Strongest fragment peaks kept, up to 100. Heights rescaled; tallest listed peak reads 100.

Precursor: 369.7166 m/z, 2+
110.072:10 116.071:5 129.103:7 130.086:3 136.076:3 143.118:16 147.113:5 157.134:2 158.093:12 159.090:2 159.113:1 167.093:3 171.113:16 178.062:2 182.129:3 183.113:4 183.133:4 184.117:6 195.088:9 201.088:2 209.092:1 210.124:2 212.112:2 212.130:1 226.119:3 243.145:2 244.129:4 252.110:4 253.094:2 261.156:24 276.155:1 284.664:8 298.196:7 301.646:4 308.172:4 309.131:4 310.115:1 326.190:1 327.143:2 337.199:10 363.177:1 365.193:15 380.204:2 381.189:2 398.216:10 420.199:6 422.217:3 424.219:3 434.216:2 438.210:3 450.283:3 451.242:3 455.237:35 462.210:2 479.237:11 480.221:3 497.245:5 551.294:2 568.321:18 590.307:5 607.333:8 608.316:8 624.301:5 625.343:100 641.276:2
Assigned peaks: 147.113: y_1 | 261.156: y_2 | 398.216: y_3 | 455.237: y_4 | 568.321: y_5 | 284.664: y_5++ | 625.343: y_6 | 171.113: b_2 | 129.103: y_1-H2O | 130.086: y_1-NH3 | 243.145: y_2-H2O | 244.129: y_2-NH3 | 380.204: y_3-H2O | 381.189: y_3-NH3 | 438.210: y_4-NH3 | 551.294: y_5-NH3 | 608.316: y_6-NH3 | 143.118: a_2 | 167.093: GH-CO internal | 195.088: GH internal | 252.110: HN internal | 308.172: LGH internal | 309.131: GHN internal | 365.193: GLGH internal | 422.217: LGHN internal | 110.072: imm H
Hits:
- LGLGHNK - near certain, 99%
Modifications: none; Chemical formula: C32H55N11O9; Precursor error: +0.3 ppm; Matched intensity: 69%; Cleavages seen: 6 of 6; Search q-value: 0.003; Neutral mass: 737.419 Da; Stretches of unproven order: none

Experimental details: The sample material stems from Xenopus laevis. Stage NF60 calvaria cleaned with collagenase/trypsin and dried, chondroitinase-treated, then extracted sequentially with 4 M guanidine (E1) and 0.5 M EDTA (E2). SP3 cleanup and trypsin digestion, reversed-phase nanoLC on UltiMate 3000 with Q Exactive HF-X, HCD. Recorded for this sample: material: calvaria bone (frontoparietal); time: stage NF60 (metamorphic tadpole). The proteins were cleaved with trypsin. Instrument of acquisition: Q Exactive HF-X. Charge deconvolution was applied to those fragments whose charge was readable.